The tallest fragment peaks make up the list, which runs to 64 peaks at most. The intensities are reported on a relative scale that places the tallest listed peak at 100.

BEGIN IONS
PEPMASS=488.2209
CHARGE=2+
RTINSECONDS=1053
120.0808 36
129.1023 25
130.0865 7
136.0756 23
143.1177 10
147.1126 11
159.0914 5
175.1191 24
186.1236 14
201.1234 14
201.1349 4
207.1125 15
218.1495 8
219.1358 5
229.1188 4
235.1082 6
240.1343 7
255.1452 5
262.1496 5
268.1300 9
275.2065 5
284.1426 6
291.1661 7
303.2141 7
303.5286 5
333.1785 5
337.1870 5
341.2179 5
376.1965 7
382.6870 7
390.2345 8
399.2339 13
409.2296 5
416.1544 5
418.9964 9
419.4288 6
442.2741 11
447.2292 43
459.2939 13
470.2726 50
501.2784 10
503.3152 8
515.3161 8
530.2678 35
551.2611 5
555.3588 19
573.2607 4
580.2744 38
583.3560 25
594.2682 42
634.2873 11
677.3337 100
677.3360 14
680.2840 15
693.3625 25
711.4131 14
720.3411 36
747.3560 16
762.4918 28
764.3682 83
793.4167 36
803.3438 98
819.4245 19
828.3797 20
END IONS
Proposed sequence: FSFM[+15.9949]ANSR
P(correct): 99%
Formula: C42H62N12O13S
Calculated mass: 974.4280 Da
Precursor mass error: -0.8 ppm
Backbone bonds with an ion: 7 of 7
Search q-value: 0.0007
Source protein: Dihydrolipoyl dehydrogenase (CHLRE_18g749847v5, A8J1T4)
Protein positions: 414-421
Neutral mass: 974.427 Da
Stretches of unproven order: none
Explained peaks: 175.1191 = y1 +R | 262.1496 = y2 +S | 376.1965 = y3 +N | 447.2292 = y4 +A | 594.2682 = y5 +M[+15.9949] | 828.3797 = y7 +SF | 235.1082 = b2 +FS | 530.2678 = y5-CH4SO | 677.3360 = y6-CH4SO | 764.3682 = y7-CH4SO | 207.1125 = a2 | 120.0808 = immonium F

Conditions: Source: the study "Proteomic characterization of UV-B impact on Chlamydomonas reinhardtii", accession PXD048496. In terms of species, the sample is from Chlamydomonas reinhardtii. Sample conditions: material: cells, membrane-enriched pellet; treatment: control (UV-B blocked); time: 16 h; medium: High Salt Medium. Cleaved with trypsin. The experiment used Q Exactive HF as its mass spectrometer.